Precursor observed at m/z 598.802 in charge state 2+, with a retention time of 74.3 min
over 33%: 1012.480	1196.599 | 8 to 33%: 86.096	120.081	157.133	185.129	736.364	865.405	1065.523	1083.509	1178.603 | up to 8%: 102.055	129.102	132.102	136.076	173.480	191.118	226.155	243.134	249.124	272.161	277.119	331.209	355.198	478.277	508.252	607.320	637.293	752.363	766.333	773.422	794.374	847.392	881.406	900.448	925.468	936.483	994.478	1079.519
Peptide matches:
#1 LAFEEEFGRV	near certain, 99%
Calculated monoisotopic mass: 1195.5873 Da
Backbone bonds with an ion: 8 of 9
Species: Homo sapiens
Order not fixed by the main ion series: G8-R9
Fragment matches: p 1196.599, y8 1012.480, y6 736.364, immonium F 120.081, y7 865.405, y9 1083.509, immonium L/I 86.096, a2 157.133, b2 185.129, b9 1079.519, y5 607.320, y4 478.277, y7-H2O 847.392, int(FE) 277.119, int(FE-CO) 249.124, y3 331.209, immonium E 102.055

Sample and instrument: Derived from Homo sapiens. The sample: run type: fraction series; strain: SK-N-MC expressing HLA-A*02:01; material: cells; health: Ewing sarcoma; treatment: untreated; extract: HLA class I peptides (bb7.2 immunoprecipitation); fraction: 7. The peptides under study were measured in the absence of a protease digestion step. These spectra were measured on Orbitrap Fusion.